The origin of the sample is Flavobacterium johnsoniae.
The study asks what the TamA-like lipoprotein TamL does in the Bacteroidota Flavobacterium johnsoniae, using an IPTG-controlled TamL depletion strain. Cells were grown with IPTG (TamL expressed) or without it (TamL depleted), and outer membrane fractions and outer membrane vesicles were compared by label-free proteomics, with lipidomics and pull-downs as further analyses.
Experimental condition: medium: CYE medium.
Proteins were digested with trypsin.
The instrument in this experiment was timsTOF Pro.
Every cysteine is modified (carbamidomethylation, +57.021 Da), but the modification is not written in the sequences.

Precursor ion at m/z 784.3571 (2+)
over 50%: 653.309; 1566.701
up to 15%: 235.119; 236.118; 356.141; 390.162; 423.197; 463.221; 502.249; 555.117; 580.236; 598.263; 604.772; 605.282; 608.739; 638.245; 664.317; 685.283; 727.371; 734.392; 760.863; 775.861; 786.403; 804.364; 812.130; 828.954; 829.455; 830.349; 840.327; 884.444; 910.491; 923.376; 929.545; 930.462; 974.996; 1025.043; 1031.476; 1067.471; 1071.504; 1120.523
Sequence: FDPHTSYFAPEEK
Reliability: confident
PTMs: none
Molecular formula: C73H98N16O23
Monoisotopic mass: 1566.6991 Da
Backbone bonds with an ion: 6 of 12
Order not shown by the fragments: F1-D2, Y7-A9, P10-K13
What each peak is:
- y4, 502.249
- y9, 1071.504
- y10++, 604.772
- y11++, 653.309
- b5, 598.263
- b6, 685.283
- b7-H2O, 830.349
- PHTS internal, 423.197